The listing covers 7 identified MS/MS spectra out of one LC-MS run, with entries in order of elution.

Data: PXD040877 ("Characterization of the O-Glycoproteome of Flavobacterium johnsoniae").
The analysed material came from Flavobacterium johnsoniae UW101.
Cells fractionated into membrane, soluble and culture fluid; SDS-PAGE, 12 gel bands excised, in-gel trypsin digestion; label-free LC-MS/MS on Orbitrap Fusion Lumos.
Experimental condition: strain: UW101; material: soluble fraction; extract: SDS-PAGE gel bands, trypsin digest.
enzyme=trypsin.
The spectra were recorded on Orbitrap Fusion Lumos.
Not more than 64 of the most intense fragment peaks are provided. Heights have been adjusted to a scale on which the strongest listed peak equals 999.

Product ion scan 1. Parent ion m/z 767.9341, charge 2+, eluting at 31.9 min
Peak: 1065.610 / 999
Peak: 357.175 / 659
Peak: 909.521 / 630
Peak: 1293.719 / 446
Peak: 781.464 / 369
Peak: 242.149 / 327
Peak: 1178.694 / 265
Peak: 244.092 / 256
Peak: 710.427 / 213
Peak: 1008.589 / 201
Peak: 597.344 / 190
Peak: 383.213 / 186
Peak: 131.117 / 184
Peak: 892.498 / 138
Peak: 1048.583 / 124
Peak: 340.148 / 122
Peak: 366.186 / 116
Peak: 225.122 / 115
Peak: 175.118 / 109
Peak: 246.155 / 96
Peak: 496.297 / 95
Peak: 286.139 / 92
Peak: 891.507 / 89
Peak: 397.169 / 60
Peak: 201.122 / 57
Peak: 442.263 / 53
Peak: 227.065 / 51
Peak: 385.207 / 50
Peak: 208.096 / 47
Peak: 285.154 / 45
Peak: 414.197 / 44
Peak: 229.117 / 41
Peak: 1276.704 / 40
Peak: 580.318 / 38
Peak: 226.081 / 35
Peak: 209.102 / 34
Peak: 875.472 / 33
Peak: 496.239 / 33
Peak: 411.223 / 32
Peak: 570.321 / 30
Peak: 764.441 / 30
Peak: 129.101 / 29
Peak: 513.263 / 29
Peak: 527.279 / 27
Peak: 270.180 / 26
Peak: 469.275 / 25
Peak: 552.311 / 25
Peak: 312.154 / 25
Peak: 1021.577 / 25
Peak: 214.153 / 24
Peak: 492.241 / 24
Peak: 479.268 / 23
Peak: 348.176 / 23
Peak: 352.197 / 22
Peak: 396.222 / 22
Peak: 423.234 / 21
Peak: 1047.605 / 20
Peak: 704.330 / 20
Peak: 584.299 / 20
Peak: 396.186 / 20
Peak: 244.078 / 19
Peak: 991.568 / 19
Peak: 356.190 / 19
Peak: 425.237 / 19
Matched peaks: 175.118: y1 +R, 246.155: y2 +A, 383.213: y3 +H, 496.297: y4 +I, 597.344: y5 +T, 710.427: y6 +L, 781.464: y7 +A, 909.521: y8 +Q, 1008.589: y9 +V, 1065.610: y10 +G, 1178.694: y11 +I, 1293.719: y12 +D, 242.149: b2 +LQ, 357.175: b3 +D, 527.279: b5 +IG, 366.186: y3-NH3, 479.268: y4-NH3, 580.318: y5-NH3, 764.441: y7-NH3, 891.507: y8-H2O, 892.498: y8-NH3, 991.568: y9-NH3, 1047.605: y10-H2O, 1048.583: y10-NH3, 1276.704: y12-NH3, 225.122: b2-NH3, 340.148: b3-NH3, 214.153: a2, 201.122: DI-CO internal, 209.102: HA internal, 229.117: DI internal, 244.092: QD internal, 270.180: IGV internal, 285.154: GVQ internal, 286.139: DIG internal, 352.197: TIH internal, 356.190: GVQA internal, 385.207: DIGV internal, 414.197: QDIG internal, 423.234: TIHA internal
Peptide matches:
1. LQDIGVQALTIHAR [0.99]
Cleavages seen: 12 of 13; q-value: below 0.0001

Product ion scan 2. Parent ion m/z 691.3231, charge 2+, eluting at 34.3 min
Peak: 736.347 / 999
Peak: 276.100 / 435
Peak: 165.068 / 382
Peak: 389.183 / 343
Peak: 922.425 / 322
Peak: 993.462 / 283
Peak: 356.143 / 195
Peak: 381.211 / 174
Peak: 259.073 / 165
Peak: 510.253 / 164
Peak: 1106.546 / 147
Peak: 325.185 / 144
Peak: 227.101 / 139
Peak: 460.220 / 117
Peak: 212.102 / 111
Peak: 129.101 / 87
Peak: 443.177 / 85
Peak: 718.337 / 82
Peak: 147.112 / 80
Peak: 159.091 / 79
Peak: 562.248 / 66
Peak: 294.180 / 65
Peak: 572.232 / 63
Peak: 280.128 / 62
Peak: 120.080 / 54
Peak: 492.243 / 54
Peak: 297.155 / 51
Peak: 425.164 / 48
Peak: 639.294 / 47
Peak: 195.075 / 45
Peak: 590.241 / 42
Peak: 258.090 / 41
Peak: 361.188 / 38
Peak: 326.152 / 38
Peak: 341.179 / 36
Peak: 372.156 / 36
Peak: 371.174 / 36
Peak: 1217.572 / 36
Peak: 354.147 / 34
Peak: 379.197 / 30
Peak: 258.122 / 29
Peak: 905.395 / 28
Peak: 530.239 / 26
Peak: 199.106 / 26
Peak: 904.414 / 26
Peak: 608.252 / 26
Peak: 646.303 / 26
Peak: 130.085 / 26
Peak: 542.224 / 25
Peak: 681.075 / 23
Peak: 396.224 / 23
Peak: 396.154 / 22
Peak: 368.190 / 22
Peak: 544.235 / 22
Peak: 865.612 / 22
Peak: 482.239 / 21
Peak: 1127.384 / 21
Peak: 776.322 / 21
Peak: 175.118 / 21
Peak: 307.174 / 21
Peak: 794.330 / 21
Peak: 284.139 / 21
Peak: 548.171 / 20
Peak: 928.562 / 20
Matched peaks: 147.112: y1 +K, 294.180: y2 +F, 381.211: y3 +S, 510.253: y4 +E, 639.294: y5 +E, 736.347: y6 +P, 922.425: y7 +W, 993.462: y8 +A, 1106.546: y9 +L, 276.100: b2 +M[Oxidation]Q, 389.183: b3 +L, 460.220: b4 +A, 646.303: b5 +W, 129.101: y1-H2O, 130.085: y1-NH3, 492.243: y4-H2O, 718.337: y6-H2O, 904.414: y7-H2O, 905.395: y7-NH3, 1217.572: y10-NH3, 212.102: b2-CH4SO, 258.090: b2-H2O, 259.073: b2-NH3, 325.185: b3-CH4SO, 371.174: b3-H2O, 372.156: b3-NH3, 396.224: b4-CH4SO, 361.188: a3, 199.106: PE-CO internal, 227.101: PE internal, 258.122: AW internal, 284.139: WP internal, 356.143: PEE internal, 443.177: PEES internal, 542.224: WPEE internal, 590.241: PEESF internal, 120.080: imm. F, 159.091: imm. W
Peptide matches:
1. M[Oxidation]QLAWPEESFK [0.99]
Cleavages seen: 9 of 10; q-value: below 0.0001

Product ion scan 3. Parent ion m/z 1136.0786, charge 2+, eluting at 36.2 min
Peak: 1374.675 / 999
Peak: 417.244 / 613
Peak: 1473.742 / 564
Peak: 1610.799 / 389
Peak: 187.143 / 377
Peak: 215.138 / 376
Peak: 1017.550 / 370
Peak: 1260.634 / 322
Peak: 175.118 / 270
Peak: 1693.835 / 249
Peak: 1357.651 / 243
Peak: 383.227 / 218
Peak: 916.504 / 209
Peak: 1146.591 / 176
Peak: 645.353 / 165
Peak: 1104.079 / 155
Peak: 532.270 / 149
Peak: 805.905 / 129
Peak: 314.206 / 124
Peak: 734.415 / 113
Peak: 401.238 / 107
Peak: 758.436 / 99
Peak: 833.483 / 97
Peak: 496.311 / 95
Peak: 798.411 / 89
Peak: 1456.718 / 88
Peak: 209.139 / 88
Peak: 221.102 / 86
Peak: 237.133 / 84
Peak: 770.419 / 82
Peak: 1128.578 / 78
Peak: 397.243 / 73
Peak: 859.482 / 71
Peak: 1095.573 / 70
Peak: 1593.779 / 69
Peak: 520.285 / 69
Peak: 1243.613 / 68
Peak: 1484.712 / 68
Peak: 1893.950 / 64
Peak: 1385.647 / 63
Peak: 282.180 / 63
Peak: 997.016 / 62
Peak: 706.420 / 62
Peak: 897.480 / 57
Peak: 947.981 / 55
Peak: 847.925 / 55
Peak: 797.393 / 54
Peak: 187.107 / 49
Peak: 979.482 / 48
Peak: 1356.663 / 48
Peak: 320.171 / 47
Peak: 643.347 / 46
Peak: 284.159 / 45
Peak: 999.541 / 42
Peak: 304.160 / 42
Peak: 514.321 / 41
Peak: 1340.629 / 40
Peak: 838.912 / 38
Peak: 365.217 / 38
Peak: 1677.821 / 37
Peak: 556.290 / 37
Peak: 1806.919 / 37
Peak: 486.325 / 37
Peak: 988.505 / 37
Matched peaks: 175.118: y1 +R, 304.160: y2 +E, 417.244: y3 +L, 532.270: y4 +D, 645.353: y5 +L, 758.436: y6 +I, 859.482: y7 +T, 916.504: y8 +G, 1017.550: y9 +T, 1146.591: y10 +E, 1260.634: y11 +N, 1374.675: y12 +N, 1473.742: y13 +V, 1610.799: y14 +H, 805.905: y14^2, 979.482: y17^2 +SLM[Oxidation], 215.138: b2 +TI, 314.206: b3 +V, 401.238: b4 +S, 514.321: b5 +L, 798.411: b7 +M[Oxidation]H, 897.480: b8 +V, 999.541: y9-H2O, 1128.578: y10-H2O, 1243.613: y11-NH3, 1356.663: y12-H2O, 1357.651: y12-NH3, 1456.718: y13-NH3, 1593.779: y14-NH3, 797.393: y14-NH3^2, 1693.835: y15-CH4SO, 1806.919: y16-CH4SO, 1893.950: y17-CH4SO, 383.227: b4-H2O, 496.311: b5-H2O, 643.347: b6-H2O, 734.415: b7-CH4SO, 833.483: b8-CH4SO, 187.143: a2, 486.325: a5, 770.419: a7, 1104.079: precursor-CH4SO^2, 187.107: VS internal, 209.139: HV-CO internal, 237.133: HV internal
Peptide matches:
1. TIVSLM[Oxidation]HVNNETGTILDLER [0.99]
Cleavages seen: 18 of 19; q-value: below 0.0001

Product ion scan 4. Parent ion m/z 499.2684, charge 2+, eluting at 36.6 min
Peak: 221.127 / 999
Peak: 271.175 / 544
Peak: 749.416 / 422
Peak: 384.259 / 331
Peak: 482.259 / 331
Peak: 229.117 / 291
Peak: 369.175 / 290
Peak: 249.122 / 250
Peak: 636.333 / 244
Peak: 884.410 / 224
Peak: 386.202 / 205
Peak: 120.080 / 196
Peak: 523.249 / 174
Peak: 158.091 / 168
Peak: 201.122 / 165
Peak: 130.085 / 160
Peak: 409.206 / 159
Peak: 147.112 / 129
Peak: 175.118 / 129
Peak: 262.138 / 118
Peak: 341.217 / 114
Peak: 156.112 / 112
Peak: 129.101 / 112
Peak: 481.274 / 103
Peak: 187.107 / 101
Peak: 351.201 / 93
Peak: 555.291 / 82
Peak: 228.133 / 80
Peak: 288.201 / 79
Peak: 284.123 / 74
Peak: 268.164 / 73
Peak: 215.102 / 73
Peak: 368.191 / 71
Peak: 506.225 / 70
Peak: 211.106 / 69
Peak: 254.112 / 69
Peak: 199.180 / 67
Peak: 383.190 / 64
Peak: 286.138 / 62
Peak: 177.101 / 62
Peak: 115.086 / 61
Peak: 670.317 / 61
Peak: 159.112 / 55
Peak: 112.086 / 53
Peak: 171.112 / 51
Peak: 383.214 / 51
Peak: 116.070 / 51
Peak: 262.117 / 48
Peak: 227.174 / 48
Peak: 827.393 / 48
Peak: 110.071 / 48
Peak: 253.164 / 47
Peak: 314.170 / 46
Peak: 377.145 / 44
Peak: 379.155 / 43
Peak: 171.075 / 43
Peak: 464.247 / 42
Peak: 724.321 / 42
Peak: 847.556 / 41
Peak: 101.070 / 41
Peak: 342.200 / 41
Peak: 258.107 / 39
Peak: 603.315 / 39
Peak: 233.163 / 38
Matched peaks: 147.112: y1 +K, 262.138: y2 +D, 409.206: y3 +F, 523.249: y4 +N, 636.333: y5 +L, 749.416: y6 +I, 249.122: b2 +TF, 129.101: y1-H2O, 130.085: y1-NH3, 506.225: y4-NH3, 221.127: a2, 341.217: ILN internal, 377.145: NFD internal, 120.080: imm. F
Peptide matches:
1. TFILNFDK [0.99]
Cleavages seen: 6 of 7; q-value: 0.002

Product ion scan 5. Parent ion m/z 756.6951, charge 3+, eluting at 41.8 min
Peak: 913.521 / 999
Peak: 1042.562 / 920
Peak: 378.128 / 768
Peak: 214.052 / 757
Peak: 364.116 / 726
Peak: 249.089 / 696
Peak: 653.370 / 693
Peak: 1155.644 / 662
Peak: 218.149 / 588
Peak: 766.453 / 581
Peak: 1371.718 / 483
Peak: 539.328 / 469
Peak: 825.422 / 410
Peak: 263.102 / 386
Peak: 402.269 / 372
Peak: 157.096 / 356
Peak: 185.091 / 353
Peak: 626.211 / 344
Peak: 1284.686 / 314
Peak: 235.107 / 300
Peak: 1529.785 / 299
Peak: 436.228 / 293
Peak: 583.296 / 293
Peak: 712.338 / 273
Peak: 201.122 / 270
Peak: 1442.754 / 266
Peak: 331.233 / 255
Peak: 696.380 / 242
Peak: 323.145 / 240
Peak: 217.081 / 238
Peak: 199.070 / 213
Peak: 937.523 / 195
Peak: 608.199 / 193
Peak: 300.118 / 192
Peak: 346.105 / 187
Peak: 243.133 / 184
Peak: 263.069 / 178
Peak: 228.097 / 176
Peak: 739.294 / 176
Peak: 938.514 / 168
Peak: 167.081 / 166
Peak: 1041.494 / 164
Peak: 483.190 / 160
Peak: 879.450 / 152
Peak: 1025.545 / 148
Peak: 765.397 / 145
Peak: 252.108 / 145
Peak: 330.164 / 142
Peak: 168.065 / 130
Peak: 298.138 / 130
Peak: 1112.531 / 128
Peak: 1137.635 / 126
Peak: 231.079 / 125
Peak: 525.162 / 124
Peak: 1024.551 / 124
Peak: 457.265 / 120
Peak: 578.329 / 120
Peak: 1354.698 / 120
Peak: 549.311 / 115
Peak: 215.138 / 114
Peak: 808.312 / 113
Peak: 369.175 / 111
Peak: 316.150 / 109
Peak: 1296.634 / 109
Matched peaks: 218.149: y2 +AK, 331.233: y3 +I, 402.269: y4 +A, 539.328: y5 +H, 653.370: y6 +N, 766.453: y7 +I, 913.521: y8 +F, 457.265: y8^2, 1042.562: y9 +E, 1155.644: y10 +L, 578.329: y10^2, 1284.686: y11 +E, 1371.718: y12 +S, 1442.754: y13 +A, 1529.785: y14 +S, 765.397: y14^2, 879.450: y16^2 +DL, 249.089: b2 +TM[Oxidation], 364.116: b3 +D, 626.211: b5 +FD, 739.294: b6 +L, 201.122: y2-NH3, 1024.551: y9-H2O, 1025.545: y9-NH3, 1137.635: y10-H2O, 1354.698: y12-NH3, 185.091: b2-CH4SO, 231.079: b2-H2O, 300.118: b3-CH4SO, 346.105: b3-H2O, 608.199: b5-H2O, 808.312: b7-H2O, 199.070: SE-H2O internal, 215.138: EL-CO internal, 217.081: SE internal, 235.107: DF-CO internal, 243.133: EL internal, 252.108: NH internal, 263.069: M[Oxidation]D internal, 263.102: DF internal, 298.138: DLS-H2O internal, 316.150: DLS internal, 323.145: NHA internal, 330.164: SEL internal, 378.128: DFD internal, 436.228: INHA internal, 525.162: M[Oxidation]DFD internal
Peptide matches:
1. TM[Oxidation]DFDLSASELEFINHAIAK [0.99]
Cleavages seen: 17 of 19; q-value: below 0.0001

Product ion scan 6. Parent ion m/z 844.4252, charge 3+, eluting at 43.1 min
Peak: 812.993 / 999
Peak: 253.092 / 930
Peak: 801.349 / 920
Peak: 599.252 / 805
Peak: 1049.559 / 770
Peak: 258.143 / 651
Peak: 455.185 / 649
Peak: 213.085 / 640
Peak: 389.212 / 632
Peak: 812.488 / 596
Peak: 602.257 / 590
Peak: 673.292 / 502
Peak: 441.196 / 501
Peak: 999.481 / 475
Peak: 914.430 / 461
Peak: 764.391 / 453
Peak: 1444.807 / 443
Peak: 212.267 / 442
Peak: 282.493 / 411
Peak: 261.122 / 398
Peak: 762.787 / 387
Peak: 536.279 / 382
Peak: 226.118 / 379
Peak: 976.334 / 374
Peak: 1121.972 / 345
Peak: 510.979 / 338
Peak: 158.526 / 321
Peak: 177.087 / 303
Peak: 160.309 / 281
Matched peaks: 389.212: y3 +NQK, 536.279: y4 +F, 764.391: y6 +DL, 1049.559: y9 +TLA, 455.185: b4, 602.257: b5 +F, 673.292: b6 +A, 801.349: b7 +Q, 914.430: b8 +I, 258.143: y2-NH3, 441.196: PDID internal
Peptide matches:
1. TTHDFAQIPDIDKTLADLFNQK [0.90]
Cleavages seen: 9 of 21; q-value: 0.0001

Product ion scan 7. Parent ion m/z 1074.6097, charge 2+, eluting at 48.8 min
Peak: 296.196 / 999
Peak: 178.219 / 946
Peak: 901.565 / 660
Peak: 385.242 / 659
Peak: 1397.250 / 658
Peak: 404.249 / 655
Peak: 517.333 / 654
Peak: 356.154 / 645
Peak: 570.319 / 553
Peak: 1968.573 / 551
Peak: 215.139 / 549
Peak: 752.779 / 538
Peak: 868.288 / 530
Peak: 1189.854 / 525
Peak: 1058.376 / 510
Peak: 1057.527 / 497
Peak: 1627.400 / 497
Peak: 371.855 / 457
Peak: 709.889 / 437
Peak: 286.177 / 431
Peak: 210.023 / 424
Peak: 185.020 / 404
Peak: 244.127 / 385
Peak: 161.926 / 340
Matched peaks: 404.249: y4, 517.333: y5 +L, 901.565: y9, 385.242: b4, 570.319: b6 +AN, 296.196: b3-H2O, 286.177: TLA internal
Peptide matches:
1. VTLAANVSSQYISALLLVASK [0.90]
Cleavages seen: 5 of 20; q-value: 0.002